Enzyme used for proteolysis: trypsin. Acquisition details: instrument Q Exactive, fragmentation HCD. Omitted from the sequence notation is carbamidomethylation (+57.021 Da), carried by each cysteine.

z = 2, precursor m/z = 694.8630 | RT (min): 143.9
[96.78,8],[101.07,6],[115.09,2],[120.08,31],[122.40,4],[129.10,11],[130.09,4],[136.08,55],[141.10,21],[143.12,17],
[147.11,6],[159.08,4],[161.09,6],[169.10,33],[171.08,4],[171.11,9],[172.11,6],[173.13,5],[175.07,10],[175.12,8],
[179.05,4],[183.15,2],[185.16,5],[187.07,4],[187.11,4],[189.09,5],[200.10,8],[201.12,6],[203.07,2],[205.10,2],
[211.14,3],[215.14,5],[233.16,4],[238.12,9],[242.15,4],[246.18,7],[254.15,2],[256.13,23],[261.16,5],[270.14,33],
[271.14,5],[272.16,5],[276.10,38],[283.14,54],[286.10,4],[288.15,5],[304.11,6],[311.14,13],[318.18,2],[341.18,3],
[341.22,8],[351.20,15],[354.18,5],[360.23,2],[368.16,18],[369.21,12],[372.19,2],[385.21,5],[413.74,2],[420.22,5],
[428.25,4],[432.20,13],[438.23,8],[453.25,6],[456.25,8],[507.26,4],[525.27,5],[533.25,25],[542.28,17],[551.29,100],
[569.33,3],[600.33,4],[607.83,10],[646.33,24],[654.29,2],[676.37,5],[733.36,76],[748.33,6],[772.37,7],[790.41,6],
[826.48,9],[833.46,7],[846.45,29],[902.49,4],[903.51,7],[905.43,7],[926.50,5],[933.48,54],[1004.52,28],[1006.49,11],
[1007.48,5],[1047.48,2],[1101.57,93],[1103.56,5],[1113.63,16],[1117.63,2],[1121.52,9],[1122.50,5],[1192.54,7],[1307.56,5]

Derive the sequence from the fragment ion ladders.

The precursor ion (m/z 694.8630, charge 2+) has a neutral mass of 1387.711 Da.

Series: y; read from: C-terminus; start: water plus a proton (19.018):
y1 179.05: +160.03 = C(+57.02)
y2 276.10: +97.05 = P
y3 432.20: +156.10 = R
y4 533.25: +101.05 = T
y5 646.33: +113.08 = L/I
y6 733.36: +87.03 = S
y7 846.45: +113.09 = L/I
y8 933.48: +87.03 = S
y9 1004.52: +71.04 = A
y10 1101.57: +97.05 = P
Last y ion to whole peptide (MH+): 287.15 = possibly M + R

b ladder (N-terminus first), start = proton (1.007):
b2 175.07: +174.06 = possibly S + S
b3 288.15: +113.08 = L/I
b4 385.21: +97.06 = P
b5 456.25: +71.04 = A
b ion 1113.63: +657.38 = an unresolved gap
From the end of the b ladder to the whole peptide (MH+, less water): 257.08 = possibly C(+57.02) + P

Together the steps give <gap 174.06>LPASLSLTRPC, with each open stretch written as its mass. Any L could be I.

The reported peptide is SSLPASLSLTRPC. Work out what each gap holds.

- SS: calculated 174.064, observed 174.06
Its calculated mass is 1387.713 Da, and the precursor gives 1387.711.

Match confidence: 99%
Assigned peaks: y10^2 = 551.29, y10 = 1101.57, y6 = 733.36, y8 = 933.48, y2 = 276.10, b3-H2O = 270.14, internal-PA = 169.10, y7 = 846.45, y9 = 1004.52, y4 = 533.25, y5 = 646.33, internal-PAS = 256.13, internal-PA-CO = 141.10, y10-H2O^2 = 542.28, b11 = 1113.63, y3 = 432.20, internal-SLPA = 369.21, y11^2 = 607.83, b2 = 175.07, internal-PAS-H2O = 238.12, b5-H2O = 438.23, b5 = 456.25, internal-SL = 201.12, b6-H2O = 525.27, internal-ASL = 272.16, b3 = 288.15, internal-SL-CO = 173.13, b4 = 385.21, internal-LT = 215.14, a5 = 428.25, internal-AS = 159.08, y1 = 179.05, internal-LP = 211.14, internal-PASLSL = 569.33, internal-ASL-H2O = 254.15, internal-LP-CO = 183.15